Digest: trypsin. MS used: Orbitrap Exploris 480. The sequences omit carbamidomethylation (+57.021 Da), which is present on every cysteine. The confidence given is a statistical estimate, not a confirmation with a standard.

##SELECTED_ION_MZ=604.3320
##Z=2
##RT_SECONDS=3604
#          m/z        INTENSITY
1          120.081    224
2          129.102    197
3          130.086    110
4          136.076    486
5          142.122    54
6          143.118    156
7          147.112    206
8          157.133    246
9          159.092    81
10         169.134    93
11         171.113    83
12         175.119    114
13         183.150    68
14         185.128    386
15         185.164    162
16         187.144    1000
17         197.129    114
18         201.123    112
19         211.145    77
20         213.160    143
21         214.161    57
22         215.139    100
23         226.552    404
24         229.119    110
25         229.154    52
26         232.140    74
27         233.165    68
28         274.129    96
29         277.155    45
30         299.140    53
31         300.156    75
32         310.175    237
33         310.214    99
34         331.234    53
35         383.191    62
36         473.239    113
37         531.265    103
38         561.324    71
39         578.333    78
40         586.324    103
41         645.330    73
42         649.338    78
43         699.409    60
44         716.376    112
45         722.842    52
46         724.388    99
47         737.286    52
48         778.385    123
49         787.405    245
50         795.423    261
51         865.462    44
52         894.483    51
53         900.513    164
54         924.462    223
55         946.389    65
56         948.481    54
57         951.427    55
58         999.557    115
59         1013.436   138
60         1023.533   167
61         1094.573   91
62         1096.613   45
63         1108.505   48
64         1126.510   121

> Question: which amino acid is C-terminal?
Lysine, i.e. K.

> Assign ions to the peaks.
mz,ion
129.102,y1-H2O
130.086,y1-NH3
136.076,Y immonium
147.112,y1
157.133,a2
185.128,b2
201.123,y2-NH3
300.156,internal AVE
331.234,y3
561.324,y5
724.388,y6
795.423,y7
924.462,y8
1023.533,y9
1094.573,y10

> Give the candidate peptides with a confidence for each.
1. IAVEAYTELAK (0.99)

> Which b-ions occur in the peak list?
b2.

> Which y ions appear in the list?
y1, y3, y5, y6, y7, y8, y9 and y10.

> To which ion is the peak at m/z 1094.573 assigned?
The ion at m/z 1094.573 is y10, corresponding to the last 10 residues (AVEAYTELAK), charge 1+.